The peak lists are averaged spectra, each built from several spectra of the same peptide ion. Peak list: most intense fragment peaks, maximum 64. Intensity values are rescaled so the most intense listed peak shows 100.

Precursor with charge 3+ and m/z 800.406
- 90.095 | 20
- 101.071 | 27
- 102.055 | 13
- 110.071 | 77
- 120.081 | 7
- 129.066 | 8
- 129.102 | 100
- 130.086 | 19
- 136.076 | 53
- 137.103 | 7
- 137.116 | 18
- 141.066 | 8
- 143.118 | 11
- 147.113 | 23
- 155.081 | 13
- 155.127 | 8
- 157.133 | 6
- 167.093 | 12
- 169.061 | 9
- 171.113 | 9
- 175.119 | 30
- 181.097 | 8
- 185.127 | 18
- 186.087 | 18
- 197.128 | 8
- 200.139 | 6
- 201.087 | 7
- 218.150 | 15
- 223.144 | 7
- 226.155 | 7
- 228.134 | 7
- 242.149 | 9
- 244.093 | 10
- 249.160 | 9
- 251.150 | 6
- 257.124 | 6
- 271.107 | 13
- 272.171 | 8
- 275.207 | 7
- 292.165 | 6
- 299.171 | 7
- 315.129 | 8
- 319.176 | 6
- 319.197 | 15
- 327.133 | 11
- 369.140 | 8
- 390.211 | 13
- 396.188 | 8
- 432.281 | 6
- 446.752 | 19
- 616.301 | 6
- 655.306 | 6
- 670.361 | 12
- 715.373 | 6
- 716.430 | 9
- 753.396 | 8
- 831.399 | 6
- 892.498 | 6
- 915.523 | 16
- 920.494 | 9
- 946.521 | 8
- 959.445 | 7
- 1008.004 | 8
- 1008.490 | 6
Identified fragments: y1-18 = 129.102, imm Y = 136.076, imm Q = 101.071, y1 = 147.113, y1-17 = 130.086, y9 = 915.523, y2 = 218.150, y3 = 319.197, imm E = 102.055, y7 = 716.430, b2-64 = 181.097, y2-18 = 200.139, y4 = 432.281
Leading candidate: M[+15.9949]PYK[+43.0058]GSVENGAYKAQGVQLTAK
Confidence: 40%
Could also be: [+43.0058]-M[+15.9949]PYKGSVENGAYKAQGVQLTAK (confidence 35%); M[+15.9949]PYKGSVENGAYK[+43.0058]AQGVQLTAK (confidence 10%)
From protein: Outer membrane protein A (ompA, P0A910); Location: 82-103; Taxon: Escherichia coli

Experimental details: The biological material was derived from Escherichia coli. How were the ions fragmented? By HCD.